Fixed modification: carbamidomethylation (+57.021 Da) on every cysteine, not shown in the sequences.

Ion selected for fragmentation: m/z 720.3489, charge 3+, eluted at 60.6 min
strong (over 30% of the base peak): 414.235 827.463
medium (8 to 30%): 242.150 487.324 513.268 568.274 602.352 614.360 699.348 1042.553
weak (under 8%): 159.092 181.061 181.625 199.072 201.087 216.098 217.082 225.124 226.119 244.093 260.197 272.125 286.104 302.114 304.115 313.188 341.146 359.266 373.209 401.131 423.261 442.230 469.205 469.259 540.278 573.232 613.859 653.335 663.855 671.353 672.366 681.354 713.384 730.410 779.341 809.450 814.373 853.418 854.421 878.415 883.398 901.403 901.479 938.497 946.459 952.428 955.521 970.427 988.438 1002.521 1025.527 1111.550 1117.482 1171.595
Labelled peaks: {"Imm-W": 159.09, "internal SE-H2O": 199.07, "internal AE": 201.09, "internal SQ": 216.10, "internal SE": 217.08, "b2-NH3": 225.12, "internal QP": 226.12, "b2": 242.15, "internal QD": 244.09, "y2": 260.20, "internal AEA": 272.13, "internal SSE-H2O": 286.10, "internal WD": 302.11, "internal SSE": 304.12, "b3": 313.19, "internal PQD": 341.15, "y3": 359.27, "y8^2+": 414.24, "b4": 442.23, "internal QPQD": 469.21, "y9-H2O^2+": 469.26, "y5": 487.32, "b5": 513.27, "internal PQDGAV": 568.27, "y6": 602.35, "a6": 671.35, "b6": 699.35, "y7-NH3": 713.38, "y7": 730.41, "y8-H2O": 809.45, "b7": 814.37, "y8": 827.46, "b8-H2O": 883.40, "b8": 901.40, "y9-NH3": 938.50, "y9": 955.52, "b9-H2O": 970.43, "b9": 988.44, "y10-NH3": 1025.53, "y10": 1042.55, "b10": 1117.48, "y11": 1171.60}
Plausible peptides:
- LQAEAWDSSESQPQDGAVLK, 99%
Modified residues: none
Elemental formula: C92H143N25O35
Precursor mass error: +3.3 ppm
Matched intensity: 81%
Backbone bonds with an ion: 16 of 19
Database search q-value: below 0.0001
Protein match: ATP-dependent RNA helicase (Ddx18, A0A9J7JSD0)
Measured neutral mass: 2158.025 Da

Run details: Sample origin: Cricetulus griseus. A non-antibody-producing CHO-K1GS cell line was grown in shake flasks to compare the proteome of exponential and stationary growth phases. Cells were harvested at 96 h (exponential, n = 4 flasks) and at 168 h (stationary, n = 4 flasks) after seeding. Experimental condition: strain: CHO-K1GS (non-antibody producing); material: cell pellet; medium: CD FortiCHO with 4 mM L-glutamine; treatment: cycloheximide before harvest; dose: 100 µg/ml for 5 min; time: 96 h (exponential phase). Digestion: trypsin. Peptides were fragmented with HCD and the spectra were recorded on Orbitrap Eclipse.